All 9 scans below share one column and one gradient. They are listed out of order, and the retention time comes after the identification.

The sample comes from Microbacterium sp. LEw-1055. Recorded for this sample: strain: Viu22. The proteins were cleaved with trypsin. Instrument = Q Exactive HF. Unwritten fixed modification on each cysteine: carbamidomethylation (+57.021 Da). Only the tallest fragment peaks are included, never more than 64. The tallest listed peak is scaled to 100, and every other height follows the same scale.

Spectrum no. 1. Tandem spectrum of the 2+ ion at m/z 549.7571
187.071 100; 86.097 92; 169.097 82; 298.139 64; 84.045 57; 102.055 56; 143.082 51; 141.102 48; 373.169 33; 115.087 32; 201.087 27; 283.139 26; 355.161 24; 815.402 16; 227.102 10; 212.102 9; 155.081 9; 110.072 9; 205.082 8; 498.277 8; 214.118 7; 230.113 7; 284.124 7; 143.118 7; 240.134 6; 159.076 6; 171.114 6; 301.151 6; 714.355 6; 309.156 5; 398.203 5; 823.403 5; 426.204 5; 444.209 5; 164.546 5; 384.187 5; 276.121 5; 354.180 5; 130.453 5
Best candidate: AAASAGPEAPAEG
P(correct): 99%
Fragment annotation: 84.045 (Imm-E-H2O) | 102.055 (Imm-E) | 115.087 (a(2)) | 143.082 (b(2)) | 187.071 (y(2)-H2O) | 205.082 (y(2)) | 212.102 (internal AAS-H2O) | 214.118 (b(3)) | 230.113 (internal AAS) | 240.134 (internal APA) | 276.121 (y(3)) | 283.139 (b(4)-H2O) | 284.124 (internal GPE) | 298.139 (internal PEA) | 301.151 (b(4)) | 354.180 (b(5)-H2O) | 355.161 (y(4)-H2O) | 373.169 (y(4)) | 426.204 (y(5)-H2O) | 444.209 (y(5)) | 823.403 (b(10))
Elution time: 25.0 minutes

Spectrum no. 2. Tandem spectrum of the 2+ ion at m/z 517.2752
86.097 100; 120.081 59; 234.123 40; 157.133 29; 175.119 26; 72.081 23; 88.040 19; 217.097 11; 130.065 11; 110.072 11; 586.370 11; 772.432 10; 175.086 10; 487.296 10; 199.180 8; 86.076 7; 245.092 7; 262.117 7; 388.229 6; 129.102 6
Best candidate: NFADVVVNR
P(correct): 99%
Fragment annotation: 72.081 (Imm-V) | 88.040 (Imm-D) | 120.081 (Imm-F) | 175.119 (y(1)) | 234.123 (a(2)) | 245.092 (b(2)-NH3) | 262.117 (b(2)) | 388.229 (y(3)) | 487.296 (y(4)) | 586.370 (y(5)) | 772.432 (y(7))
Elution time: 53.4 minutes

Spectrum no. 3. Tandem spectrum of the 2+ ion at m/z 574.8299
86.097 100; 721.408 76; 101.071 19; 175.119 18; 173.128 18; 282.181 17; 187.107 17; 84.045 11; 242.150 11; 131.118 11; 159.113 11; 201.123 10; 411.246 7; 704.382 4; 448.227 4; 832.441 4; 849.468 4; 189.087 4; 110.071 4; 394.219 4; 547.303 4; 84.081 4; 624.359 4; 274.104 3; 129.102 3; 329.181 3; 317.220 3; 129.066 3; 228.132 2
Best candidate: VSIQPGGVHVR
P(correct): 99%
Fragment annotation: 84.045 (Imm-Q-NH3) | 86.097 (Imm-L/I) | 101.071 (Imm-Q) | 110.071 (Imm-H) | 159.113 (a(2)) | 173.128 (internal SI-CO) | 175.119 (y(1)) | 187.107 (b(2)) | 201.123 (internal SI) | 242.150 (internal IQ) | 282.181 (b(3)-H2O) | 329.181 (internal SIQ) | 394.219 (y(3)-NH3) | 411.246 (y(3)) | 448.227 (internal PGGVH) | 624.359 (y(6)) | 704.382 (y(7)-NH3) | 721.408 (y(7)) | 832.441 (y(8)-NH3) | 849.468 (y(8))
Elution time: 30.9 minutes

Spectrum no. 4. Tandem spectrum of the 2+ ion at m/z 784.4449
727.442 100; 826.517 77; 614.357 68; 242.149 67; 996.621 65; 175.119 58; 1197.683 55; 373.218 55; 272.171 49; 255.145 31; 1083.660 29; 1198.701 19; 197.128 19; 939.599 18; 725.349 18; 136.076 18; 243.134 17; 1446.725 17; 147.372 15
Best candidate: GALENSGLVLGAITPR
P(correct): 99%
Fragment annotation: 175.119 (y(1)) | 242.149 (b(3)) | 243.134 (internal LE) | 255.145 (y(2)-NH3) | 272.171 (y(2)) | 373.218 (y(3)) | 614.357 (y(6)) | 725.349 (b(8)-NH3) | 727.442 (y(7)) | 826.517 (y(8)) | 939.599 (y(9)) | 996.621 (y(10)) | 1083.660 (y(11)) | 1197.683 (y(12))
Elution time: 86.1 minutes

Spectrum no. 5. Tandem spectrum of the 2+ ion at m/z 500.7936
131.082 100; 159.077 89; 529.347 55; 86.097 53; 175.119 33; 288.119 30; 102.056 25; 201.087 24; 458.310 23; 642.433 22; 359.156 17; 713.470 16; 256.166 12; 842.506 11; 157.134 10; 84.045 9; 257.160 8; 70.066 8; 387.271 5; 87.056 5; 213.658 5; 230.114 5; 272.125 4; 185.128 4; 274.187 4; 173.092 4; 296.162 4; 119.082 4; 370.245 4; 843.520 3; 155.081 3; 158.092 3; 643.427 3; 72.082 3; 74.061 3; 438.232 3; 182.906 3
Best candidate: SAEAIAALVR
P(correct): 99%
Fragment annotation: 72.082 (Imm-V) | 84.045 (Imm-E-H2O) | 86.097 (Imm-L/I) | 102.056 (Imm-E) | 131.082 (a(2)) | 157.134 (internal AI-CO) | 158.092 (y(1)-NH3) | 159.077 (b(2)) | 173.092 (internal AE-CO) | 175.119 (y(1)) | 185.128 (internal AI) | 201.087 (internal AE) | 256.166 (internal AIA) | 257.160 (y(2)-NH3) | 272.125 (internal AEA) | 274.187 (y(2)) | 288.119 (b(3)) | 359.156 (b(4)) | 370.245 (y(3)-NH3) | 387.271 (y(3)) | 458.310 (y(4)) | 529.347 (y(5)) | 642.433 (y(6)) | 713.470 (y(7)) | 842.506 (y(8))
Elution time: 59.8 minutes

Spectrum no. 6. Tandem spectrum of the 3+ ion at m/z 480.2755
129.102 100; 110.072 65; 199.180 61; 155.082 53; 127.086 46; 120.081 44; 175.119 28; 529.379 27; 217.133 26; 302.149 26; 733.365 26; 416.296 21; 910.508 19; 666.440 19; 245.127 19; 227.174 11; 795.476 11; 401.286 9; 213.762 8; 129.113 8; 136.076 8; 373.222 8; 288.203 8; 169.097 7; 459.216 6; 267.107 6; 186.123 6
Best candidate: KGPFVDEHLLRK
P(correct): 99%
Fragment annotation: 110.072 (Imm-H) | 120.081 (Imm-F) | 129.102 (y(1)-H2O) | 129.113 (Imm-R) | 169.097 (b(2)-NH3) | 186.123 (b(2)) | 302.149 (internal GPF) | 416.296 (y(3)) | 529.379 (y(4)) | 666.440 (y(5)) | 795.476 (y(6)) | 910.508 (y(7))
Elution time: 32.0 minutes

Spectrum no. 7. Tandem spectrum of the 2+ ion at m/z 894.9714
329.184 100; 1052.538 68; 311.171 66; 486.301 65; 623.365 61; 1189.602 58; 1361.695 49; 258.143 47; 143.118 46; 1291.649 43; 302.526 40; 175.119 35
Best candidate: AVSAVATHSNVEHPLTR
P(correct): 99%
Fragment annotation: 143.118 (a(2)) | 175.119 (y(1)) | 258.143 (b(3)) | 311.171 (b(4)-H2O) | 329.184 (b(4)) | 486.301 (y(4)) | 623.365 (y(5)) | 1052.538 (y(9)) | 1189.602 (y(10)) | 1361.695 (y(12))
Elution time: 24.9 minutes

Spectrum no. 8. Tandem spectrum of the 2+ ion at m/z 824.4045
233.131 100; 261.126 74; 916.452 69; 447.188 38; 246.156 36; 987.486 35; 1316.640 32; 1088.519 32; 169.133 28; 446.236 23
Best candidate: M(+15.99)LADLTAGAVQDAEAR
P(correct): 99%
Fragment annotation: 233.131 (a(2)) | 246.156 (y(2)) | 261.126 (b(2)) | 446.236 (y(4)) | 447.188 (b(4)) | 916.452 (y(9)) | 987.486 (y(10)) | 1088.519 (y(11)) | 1316.640 (y(13))
Elution time: 66.1 minutes

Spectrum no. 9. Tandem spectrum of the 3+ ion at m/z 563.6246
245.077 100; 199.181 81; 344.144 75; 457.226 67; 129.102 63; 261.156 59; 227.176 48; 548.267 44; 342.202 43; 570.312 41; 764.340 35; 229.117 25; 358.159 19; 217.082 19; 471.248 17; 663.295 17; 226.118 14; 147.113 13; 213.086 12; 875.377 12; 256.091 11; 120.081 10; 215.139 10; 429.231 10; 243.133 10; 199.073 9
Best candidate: IIDEVLIETDGTENK
P(correct): 99%
Fragment annotation: 129.102 (y(1)-H2O) | 147.113 (y(1)) | 199.073 (internal TD-H2O) | 199.181 (a(2)) | 215.139 (internal IE-CO) | 217.082 (internal TD) | 227.176 (b(2)) | 229.117 (internal ID) | 243.133 (internal IE) | 245.077 (internal DE) | 261.156 (y(2)) | 342.202 (b(3)) | 344.144 (internal DEV) | 358.159 (internal IDE) | 457.226 (internal IDEV) | 471.248 (b(4)) | 548.267 (y(5)) | 570.312 (b(5)) | 663.295 (y(6)) | 764.340 (y(7)) | 875.377 (y(8)-H2O)
Elution time: 70.1 minutes